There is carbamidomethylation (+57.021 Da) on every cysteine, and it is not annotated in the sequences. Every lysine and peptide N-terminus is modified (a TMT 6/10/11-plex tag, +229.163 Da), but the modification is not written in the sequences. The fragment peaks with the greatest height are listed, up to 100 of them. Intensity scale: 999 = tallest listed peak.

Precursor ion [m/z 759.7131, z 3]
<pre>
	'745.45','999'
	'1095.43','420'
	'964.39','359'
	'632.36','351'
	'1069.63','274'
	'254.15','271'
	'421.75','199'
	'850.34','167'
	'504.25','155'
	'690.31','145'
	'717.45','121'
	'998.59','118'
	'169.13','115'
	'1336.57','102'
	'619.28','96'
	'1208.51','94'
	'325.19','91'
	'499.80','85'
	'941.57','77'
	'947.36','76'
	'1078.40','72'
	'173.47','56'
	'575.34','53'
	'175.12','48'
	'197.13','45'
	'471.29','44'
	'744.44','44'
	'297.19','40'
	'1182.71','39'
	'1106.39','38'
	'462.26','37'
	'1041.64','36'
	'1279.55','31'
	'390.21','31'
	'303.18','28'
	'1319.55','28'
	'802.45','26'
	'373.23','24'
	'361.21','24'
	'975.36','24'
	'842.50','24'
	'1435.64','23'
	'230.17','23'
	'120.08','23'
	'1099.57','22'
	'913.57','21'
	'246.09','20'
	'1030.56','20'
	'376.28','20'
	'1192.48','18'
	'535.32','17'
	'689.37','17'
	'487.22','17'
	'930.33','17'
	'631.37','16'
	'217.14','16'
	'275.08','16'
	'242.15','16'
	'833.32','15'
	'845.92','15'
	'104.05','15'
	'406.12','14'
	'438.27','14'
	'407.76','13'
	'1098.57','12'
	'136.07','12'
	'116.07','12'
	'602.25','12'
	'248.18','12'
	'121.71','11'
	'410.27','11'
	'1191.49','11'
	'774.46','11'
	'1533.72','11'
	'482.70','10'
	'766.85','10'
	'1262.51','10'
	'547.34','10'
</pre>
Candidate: MTLGLPVGAIMNCADNSGAR, firm
Modifications: only the fixed ones
Formula: C91[13C]4H162N27[15N]O30S3
Matched intensity: 84%
Bonds covered: 18 of 19
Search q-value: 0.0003
Protein match: 60S ribosomal protein l23-like protein (CTHT_0074440, G0SI44)
Organism: Chaetomium thermophilum
Precursor neutral mass: 2276.117 Da
Order not shown by the fragments: G18-A19
Ion assignments: 745.45 -> b5; 1095.43 -> y10; 964.39 -> y9; 632.36 -> b4; 1069.63 -> b9; 254.15 -> internal PVG; 850.34 -> y8; 504.25 -> y5; 690.31 -> y7; 717.45 -> a5; 998.59 -> b8; 169.13 -> internal PV-28; 1336.57 -> y13; 619.28 -> y6; 1208.51 -> y11; 325.19 -> internal PVGA; 941.57 -> b7; 947.36 -> y9-17; 1078.40 -> y10-17; 575.34 -> b3; 175.12 -> y1; 197.13 -> internal PV; 1182.71 -> b10; 462.26 -> b2; 1041.64 -> a9; 1279.55 -> y12; 390.21 -> y4; 303.18 -> y3; 1319.55 -> y13-17; 361.21 -> b1; 842.50 -> b6; 1435.64 -> y14; 230.17 -> cleaved tag; 913.57 -> a7; 246.09 -> internal MN; 487.22 -> y5-17; 275.08 -> internal NC; 242.15 -> internal GAI; 833.32 -> y8-17; 104.05 -> imm(M); 406.12 -> internal MNC; 438.27 -> internal PVGAI; 602.25 -> y6-17; 1191.49 -> y11-17; 482.70 -> y9^2+; 766.85 -> y15^2+; 1262.51 -> y12-17; 547.34 -> a3

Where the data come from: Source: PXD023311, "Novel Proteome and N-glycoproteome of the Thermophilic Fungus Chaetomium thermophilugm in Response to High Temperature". The sample was taken from Thermochaetoides thermophila. Sample conditions: strain: CGMCC 3.17990; material: mycelium; medium: CCM medium; time: 3 days growth; temperature: 30, 50 and 55 °C mixed in one TMT set; fraction: 7. Protein cleavage by trypsin. How were the spectra acquired? On Q Exactive Plus, using HCD.